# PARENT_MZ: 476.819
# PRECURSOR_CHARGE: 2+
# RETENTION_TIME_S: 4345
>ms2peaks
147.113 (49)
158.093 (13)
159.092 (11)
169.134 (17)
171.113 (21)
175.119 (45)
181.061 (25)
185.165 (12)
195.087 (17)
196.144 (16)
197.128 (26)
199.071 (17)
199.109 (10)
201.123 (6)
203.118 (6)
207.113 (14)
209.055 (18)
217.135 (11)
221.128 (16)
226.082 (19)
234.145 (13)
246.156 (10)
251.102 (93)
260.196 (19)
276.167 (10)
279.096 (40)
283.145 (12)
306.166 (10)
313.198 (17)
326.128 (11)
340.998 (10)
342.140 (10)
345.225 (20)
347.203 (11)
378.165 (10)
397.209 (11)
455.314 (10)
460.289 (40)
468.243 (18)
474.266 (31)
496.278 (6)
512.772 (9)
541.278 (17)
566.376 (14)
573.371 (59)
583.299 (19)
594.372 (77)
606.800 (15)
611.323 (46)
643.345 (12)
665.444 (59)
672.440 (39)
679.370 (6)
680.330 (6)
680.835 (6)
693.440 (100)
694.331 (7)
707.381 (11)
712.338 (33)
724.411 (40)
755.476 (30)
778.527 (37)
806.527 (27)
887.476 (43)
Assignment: [Carbamyl]-LRPIAVIK (0.45) / other (0.55)
Measured neutral mass: 951.623 Da
Explained peaks: y1 147.113, y2 260.196, b2 313.198, b5 594.372, b6 693.440, b7 806.527, a5 566.376, a6 665.444, a7 778.527

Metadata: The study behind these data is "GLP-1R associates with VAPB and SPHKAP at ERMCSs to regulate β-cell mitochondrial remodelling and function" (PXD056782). The sample originates from Rattus norvegicus. The study asks how the activated GLP-1 receptor in pancreatic beta cells links to mitochondrial remodelling. Anti-FLAG co-immunoprecipitates from rat INS-1 832/3 cells stably expressing SNAP/FLAG-tagged human GLP-1R were analysed by label-free LC-MS/MS to define receptor interactors under vehicle versus brief agonist stimulation. Experimental condition: material: beta cell line (insulinoma cells); extract: anti-FLAG co-immunoprecipitate, on-bead tryptic digest. Digest: trypsin. Peptides were fragmented with HCD and the spectra were recorded on Q Exactive.